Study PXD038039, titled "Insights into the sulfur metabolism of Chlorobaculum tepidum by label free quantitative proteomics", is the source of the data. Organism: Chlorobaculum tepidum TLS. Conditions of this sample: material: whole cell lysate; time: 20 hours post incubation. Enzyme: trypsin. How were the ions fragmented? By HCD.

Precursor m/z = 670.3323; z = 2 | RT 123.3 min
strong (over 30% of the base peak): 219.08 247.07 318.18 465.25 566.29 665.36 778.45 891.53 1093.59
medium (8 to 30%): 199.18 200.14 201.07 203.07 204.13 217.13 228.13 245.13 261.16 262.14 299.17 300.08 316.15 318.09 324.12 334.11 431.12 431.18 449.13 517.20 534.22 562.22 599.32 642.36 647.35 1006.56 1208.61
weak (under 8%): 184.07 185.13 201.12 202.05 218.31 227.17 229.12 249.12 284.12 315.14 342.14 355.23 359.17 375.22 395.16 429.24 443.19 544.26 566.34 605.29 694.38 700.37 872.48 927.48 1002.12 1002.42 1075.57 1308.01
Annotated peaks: 204.13 -> y2 +GK | 261.16 -> y3 +G | 318.18 -> y4 +G | 465.25 -> y5 +F | 566.29 -> y6 +T | 665.36 -> y7 +V | 778.45 -> y8 +I | 891.53 -> y9 +L | 1006.56 -> y10 +D | 1093.59 -> y11 +S | 1208.61 -> y12 +D | 247.07 -> b2 +MD | 334.11 -> b3 +S | 449.13 -> b4 +D | 562.22 -> b5 +L | 647.35 -> y7-H2O | 431.12 -> b4-H2O | 219.08 -> a2 | 534.22 -> a5 | 199.18 -> int. LI-CO | 201.12 -> int. VT | 203.07 -> int. DS | 227.17 -> int. LI | 229.12 -> int. DL | 249.12 -> int. TF | 300.08 -> int. DSD-H2O | 316.15 -> int. SDL | 318.09 -> int. DSD | 429.24 -> int. SDLI | 431.18 -> int. DSDL
Matches:
- MDSDLIVTFGGGK (near certain, 99%)
PTMs: none
Precursor mass error: +0.8 ppm
Matched intensity: 74%
Observed mass: 1338.650 Da
Order not fixed by the main ion series: G12-K13